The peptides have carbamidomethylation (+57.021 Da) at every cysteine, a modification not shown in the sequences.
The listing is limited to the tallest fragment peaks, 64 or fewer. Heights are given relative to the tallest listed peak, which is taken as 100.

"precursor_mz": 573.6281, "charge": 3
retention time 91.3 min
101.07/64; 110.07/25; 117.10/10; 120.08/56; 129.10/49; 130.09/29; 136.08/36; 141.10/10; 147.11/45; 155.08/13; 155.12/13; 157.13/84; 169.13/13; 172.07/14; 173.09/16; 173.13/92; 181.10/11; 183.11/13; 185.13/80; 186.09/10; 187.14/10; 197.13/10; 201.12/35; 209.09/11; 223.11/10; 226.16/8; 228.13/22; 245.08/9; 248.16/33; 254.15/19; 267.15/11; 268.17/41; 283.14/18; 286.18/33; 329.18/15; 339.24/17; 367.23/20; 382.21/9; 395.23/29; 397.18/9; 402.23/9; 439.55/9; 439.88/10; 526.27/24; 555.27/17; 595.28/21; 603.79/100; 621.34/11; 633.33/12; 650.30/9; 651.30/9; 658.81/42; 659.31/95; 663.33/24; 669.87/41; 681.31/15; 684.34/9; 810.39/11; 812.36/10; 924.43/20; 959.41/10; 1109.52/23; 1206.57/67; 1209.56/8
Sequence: LATVQPGQNFHMFTK
Chance of being right: 99%
Close rivals: none found
Modifications: none
Chemical formula: C78H119N21O21S
Mass error: +0.8 ppm
Bonds covered: 11 of 14
Assignments: {"147.11": "y_1", "248.16": "y_2", "395.23": "y_3", "526.27": "y_4", "663.33": "y_5", "810.39": "y_6", "924.43": "y_7", "1109.52": "y_9", "555.27": "y_9^2", "1206.57": "y_10", "603.79": "y_10^2", "185.13": "b_2", "286.18": "b_3", "129.10": "y_1-H2O", "130.09": "y_1-NH3", "397.18": "y_6-NH3^2", "595.28": "y_10-NH3^2", "658.81": "y_11-H2O^2", "659.31": "y_11-NH3^2", "268.17": "b_3-H2O", "367.23": "b_4-H2O", "157.13": "a_2", "155.08": "int(PG)", "173.09": "int(AT)", "173.13": "int(TV-CO)", "183.11": "int(TV-H2O)", "186.09": "int(GQ)", "201.12": "int(TV)", "228.13": "int(VQ)", "283.14": "int(QPG)", "329.18": "int(TVQ)", "382.21": "int(VQPG)", "681.31": "int(PGQNFH)", "101.07": "imm Q", "110.07": "imm H", "120.08": "imm F"}

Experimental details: The material is from Homo sapiens. Sample details: method: Q Exactive, LC-MS/MS. Which fragmentation method? HCD.